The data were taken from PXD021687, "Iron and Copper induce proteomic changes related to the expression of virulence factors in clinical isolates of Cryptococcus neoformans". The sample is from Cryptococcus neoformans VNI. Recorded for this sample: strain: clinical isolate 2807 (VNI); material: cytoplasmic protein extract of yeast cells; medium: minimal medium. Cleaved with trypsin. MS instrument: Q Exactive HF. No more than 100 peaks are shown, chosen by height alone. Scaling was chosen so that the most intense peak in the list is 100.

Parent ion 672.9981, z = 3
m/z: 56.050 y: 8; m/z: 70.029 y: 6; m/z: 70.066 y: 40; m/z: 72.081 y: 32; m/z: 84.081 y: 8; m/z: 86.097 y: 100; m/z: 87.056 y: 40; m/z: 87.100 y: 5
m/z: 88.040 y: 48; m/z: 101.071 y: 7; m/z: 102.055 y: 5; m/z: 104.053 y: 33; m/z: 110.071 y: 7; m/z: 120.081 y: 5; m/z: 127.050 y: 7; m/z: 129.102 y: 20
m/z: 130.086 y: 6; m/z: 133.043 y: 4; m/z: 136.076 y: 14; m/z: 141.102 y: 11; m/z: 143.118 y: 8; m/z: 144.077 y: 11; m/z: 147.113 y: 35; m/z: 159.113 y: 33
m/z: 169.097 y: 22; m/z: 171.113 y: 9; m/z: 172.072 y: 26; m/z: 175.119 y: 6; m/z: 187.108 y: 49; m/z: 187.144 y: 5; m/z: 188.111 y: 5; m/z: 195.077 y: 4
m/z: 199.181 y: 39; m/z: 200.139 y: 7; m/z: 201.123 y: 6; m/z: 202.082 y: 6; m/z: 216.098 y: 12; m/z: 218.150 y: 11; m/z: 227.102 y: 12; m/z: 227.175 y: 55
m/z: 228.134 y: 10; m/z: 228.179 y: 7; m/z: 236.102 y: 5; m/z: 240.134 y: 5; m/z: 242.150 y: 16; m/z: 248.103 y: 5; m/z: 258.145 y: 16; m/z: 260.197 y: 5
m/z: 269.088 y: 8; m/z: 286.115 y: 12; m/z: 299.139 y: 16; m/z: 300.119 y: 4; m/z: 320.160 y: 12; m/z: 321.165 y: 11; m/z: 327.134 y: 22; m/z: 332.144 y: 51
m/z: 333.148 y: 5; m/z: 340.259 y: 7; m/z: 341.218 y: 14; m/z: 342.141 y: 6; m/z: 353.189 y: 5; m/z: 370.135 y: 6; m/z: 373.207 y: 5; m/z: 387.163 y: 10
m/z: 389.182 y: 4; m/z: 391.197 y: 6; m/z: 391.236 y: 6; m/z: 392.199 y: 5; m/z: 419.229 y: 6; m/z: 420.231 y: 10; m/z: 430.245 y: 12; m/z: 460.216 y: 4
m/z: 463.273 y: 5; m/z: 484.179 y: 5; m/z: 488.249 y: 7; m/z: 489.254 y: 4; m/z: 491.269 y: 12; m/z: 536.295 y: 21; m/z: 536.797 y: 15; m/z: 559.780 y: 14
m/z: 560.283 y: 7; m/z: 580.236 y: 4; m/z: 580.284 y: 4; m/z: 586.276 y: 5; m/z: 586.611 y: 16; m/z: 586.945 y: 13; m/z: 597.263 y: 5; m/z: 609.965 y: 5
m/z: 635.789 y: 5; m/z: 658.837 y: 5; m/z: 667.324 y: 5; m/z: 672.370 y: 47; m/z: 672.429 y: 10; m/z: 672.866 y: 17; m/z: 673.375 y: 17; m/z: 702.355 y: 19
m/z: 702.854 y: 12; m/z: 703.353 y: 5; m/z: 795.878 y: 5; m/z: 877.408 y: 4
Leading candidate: NGNTNLSNMPEISSKPWK
Confidence: 0.99
Modified residues: none | Calculated monoisotopic mass: 2015.9735 Da | Mass error: -0.5 ppm | Backbone bonds with an ion: 8 of 17 | Protein: Aminopeptidase 2 (CNAG_04009, J9VLP9)
Ions assigned:
ion	m/z
y(1) +K	147.113
y(3) +PW	430.245
y(9)++	536.295
y(11)++ +NM	658.837
y(12)++ +S	702.355
b(2) +NG	172.072
b(3) +N	286.115
b(4) +T	387.163
y(1)-H2O	129.102
y(1)-NH3	130.086
b(3)-NH3	269.088
b(4)-NH3	370.135
b(5)-NH3	484.179
b(6)-NH3	597.263
a(1)	87.056
a(2)	144.077
parent-NH3+++	667.324
P immonium	70.066
K-NH3 immonium	84.081
L/I immonium	86.097
E immonium	102.055
M immonium	104.053
L/I immonium 13C	87.100
y(9)++ 13C	536.797
y(12)++ 13C	702.854
y(12)++ 13C2	703.353